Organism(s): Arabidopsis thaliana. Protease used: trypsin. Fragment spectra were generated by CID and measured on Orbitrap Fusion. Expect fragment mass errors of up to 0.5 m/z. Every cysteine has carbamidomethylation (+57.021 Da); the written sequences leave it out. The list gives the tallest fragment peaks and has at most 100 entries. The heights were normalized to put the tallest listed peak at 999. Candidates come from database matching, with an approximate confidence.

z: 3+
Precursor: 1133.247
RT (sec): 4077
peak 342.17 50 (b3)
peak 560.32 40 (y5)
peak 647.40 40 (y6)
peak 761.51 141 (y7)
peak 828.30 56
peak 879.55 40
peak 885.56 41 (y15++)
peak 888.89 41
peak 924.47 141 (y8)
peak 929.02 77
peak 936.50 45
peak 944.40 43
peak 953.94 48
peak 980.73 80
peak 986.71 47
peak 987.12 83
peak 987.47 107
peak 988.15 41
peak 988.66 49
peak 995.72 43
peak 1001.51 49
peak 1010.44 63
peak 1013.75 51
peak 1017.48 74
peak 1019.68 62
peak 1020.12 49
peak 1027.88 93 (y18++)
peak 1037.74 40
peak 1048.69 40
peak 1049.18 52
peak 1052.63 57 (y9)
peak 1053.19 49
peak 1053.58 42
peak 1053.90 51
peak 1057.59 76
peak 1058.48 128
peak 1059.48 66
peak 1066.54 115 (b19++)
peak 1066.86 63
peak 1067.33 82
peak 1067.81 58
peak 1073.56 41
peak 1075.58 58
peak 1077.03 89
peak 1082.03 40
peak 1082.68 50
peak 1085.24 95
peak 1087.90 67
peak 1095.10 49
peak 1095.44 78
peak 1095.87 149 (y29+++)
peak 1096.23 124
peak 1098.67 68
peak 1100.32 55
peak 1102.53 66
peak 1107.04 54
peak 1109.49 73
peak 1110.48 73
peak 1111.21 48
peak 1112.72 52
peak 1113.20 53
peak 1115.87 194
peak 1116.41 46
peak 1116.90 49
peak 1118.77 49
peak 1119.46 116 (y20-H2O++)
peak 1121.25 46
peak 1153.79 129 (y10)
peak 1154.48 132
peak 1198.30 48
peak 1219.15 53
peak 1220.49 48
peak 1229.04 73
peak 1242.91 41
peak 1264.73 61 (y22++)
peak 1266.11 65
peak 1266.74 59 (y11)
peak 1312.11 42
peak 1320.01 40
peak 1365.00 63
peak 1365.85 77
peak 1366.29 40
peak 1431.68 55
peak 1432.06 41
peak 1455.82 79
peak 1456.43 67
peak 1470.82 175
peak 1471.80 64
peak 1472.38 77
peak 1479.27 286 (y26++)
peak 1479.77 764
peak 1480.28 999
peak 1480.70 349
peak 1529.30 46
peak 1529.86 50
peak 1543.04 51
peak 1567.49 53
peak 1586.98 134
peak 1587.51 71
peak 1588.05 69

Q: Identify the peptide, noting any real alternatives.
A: LIDVPMSNCINSGINKVYILTQYNSASLNR
Assignment confidence: secure

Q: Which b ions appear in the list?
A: b3 and b19.

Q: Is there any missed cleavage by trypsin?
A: Total missed: 1 (after K16).

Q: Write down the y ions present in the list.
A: y5, y6, y7, y8, y9, y10, y11, y15, y18, y22, y26 and y29.